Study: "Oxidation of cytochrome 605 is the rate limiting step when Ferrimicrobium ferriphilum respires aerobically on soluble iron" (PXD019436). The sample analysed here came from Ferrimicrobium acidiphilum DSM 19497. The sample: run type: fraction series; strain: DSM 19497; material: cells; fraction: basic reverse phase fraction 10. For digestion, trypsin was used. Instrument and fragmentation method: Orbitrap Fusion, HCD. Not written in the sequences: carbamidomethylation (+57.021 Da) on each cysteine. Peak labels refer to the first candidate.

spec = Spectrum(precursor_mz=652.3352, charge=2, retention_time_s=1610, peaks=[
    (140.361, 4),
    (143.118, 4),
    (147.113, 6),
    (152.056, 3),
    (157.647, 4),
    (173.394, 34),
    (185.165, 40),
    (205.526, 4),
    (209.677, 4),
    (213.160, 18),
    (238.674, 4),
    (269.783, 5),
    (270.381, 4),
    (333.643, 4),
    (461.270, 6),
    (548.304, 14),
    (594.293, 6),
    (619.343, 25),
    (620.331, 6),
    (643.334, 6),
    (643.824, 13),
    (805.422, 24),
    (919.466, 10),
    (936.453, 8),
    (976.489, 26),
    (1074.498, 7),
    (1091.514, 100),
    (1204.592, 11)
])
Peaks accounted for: 147.11 is y1, 461.27 is y4, 548.30 is y5, 619.34 is y6, 805.42 is y7, 919.47 is y8, 976.49 is y9, 1091.51 is y10, 1204.59 is y11, 213.16 is b2, 1074.50 is y10-NH3, 594.29 is y11-NH3 2+, 185.17 is a2, 643.33 is parent-H2O 2+, 643.82 is parent-NH3 2+
Call: VLDGNWASSQVK
Reliability: 99%
Formula: C57H90N16O19
Calculated mass: 1302.6568 Da
Explained intensity: 78%
Protein: Bifunctional protein FolD (folD, A0A0D8FVW3)
Protein's organism: Ferrimicrobium acidiphilum
Measured neutral mass: 1302.656 Da
Stretches of unproven order: S9-V11